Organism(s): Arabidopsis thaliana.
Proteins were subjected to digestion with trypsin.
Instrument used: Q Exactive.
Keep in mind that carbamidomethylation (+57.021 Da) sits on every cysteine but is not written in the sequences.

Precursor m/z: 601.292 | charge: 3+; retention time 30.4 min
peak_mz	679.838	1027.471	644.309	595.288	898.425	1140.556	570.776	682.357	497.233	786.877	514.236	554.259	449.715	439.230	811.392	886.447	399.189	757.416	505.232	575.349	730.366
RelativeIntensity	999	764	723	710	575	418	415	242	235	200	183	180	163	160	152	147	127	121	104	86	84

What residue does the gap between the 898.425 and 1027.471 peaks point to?
The step is 129.046; glutamate (E) has residue mass 129.043 and matches it.

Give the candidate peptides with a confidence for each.
QTDVAFLESEKDTYR
Confidence: almost certain, 99%

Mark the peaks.
ion	m/z
y11²⁺	679.84
y8	1027.47
y10²⁺	644.31
precursor-H2O³⁺	595.29
y7	898.43
y9	1140.56
y9²⁺	570.78
y5	682.36
b5-H2O	497.23
y13²⁺	786.88
y8²⁺	514.24
y4	554.26
y7²⁺	449.72
y3	439.23
y6	811.39
b8-H2O	886.45
y8-H2O²⁺	505.23

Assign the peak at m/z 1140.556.
At m/z 1140.556: y9, corresponding to the last 9 residues (LESEKDTYR), charge 1+.

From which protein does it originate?
Probable protein phosphatase 2C 76 (At5g53140, Q94AT1), residues 176 to 190 (shared; other genes: 2).

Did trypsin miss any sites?
Yes, 1; the enzyme did not cut after K11.